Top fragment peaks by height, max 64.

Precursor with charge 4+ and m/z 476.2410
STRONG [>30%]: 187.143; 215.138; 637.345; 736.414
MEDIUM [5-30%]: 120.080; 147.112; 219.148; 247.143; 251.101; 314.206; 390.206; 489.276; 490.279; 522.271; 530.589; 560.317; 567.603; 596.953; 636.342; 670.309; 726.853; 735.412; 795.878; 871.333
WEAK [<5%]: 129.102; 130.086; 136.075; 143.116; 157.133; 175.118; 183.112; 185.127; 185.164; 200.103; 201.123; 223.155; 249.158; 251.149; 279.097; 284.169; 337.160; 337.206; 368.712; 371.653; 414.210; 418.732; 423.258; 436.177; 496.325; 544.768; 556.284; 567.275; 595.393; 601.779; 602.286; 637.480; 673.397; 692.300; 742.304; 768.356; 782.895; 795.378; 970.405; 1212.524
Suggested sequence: LAQHIHDRYPDFSFR, probability 90%
Matched intensity: 11%; Organism: Caenorhabditis elegans
Peak assignments: 120.080 = imm. F | 136.075 = imm. Y | 157.133 = a2 | 175.118 = y1 | 185.127 = b2 | 530.589 = y12+++ | 556.284 = y4 | 596.953 = y14+++ | 601.779 = y9++ | 602.286 = y9++ isotope | 670.309 = y10++ | 726.853 = y11++ | 768.356 = y6 | 795.378 = y12++ | 795.878 = y12++ isotope

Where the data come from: The biological source of the sample is Caenorhabditis elegans. Proteins were proteolysed with trypsin. Run on Orbitrap Exploris 480, fragmented with HCD.